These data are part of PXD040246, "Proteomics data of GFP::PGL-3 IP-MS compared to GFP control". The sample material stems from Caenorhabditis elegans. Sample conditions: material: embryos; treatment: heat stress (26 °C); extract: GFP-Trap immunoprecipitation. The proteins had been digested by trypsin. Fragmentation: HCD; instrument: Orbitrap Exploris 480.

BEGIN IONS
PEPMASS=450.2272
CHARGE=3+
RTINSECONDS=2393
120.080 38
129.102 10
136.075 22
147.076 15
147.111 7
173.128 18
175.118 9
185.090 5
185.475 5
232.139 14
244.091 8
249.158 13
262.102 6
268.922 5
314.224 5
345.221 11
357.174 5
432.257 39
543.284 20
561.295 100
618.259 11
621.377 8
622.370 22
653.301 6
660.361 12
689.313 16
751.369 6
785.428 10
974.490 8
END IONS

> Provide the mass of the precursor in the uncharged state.
1347.660 Da. Working: subtract the proton mass 1.00728 from the m/z, then multiply by 3.

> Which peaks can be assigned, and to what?
175.12 (y1 +R), 232.14 (y2 +G), 345.22 (y3 +I), 432.26 (y4 +S), 561.30 (y5 +E), 660.36 (y6 +V), 974.49 (y9 +ENA), 262.10 (b3 +SSS), 689.31 (b7), 543.28 (y5-H2O), 244.09 (b3-H2O), 357.17 (b4-H2O), 147.08 (a2)

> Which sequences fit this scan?
SSSIENAVESIGR (confidence 99%)

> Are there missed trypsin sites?
Zero missed sites.

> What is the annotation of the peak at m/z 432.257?
m/z 432.257 corresponds to y4, i.e. the last 4 residues (SIGR), charge 1+.

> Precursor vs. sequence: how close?
From the calculated m/z, 450.2283, an error of -2.4 ppm follows.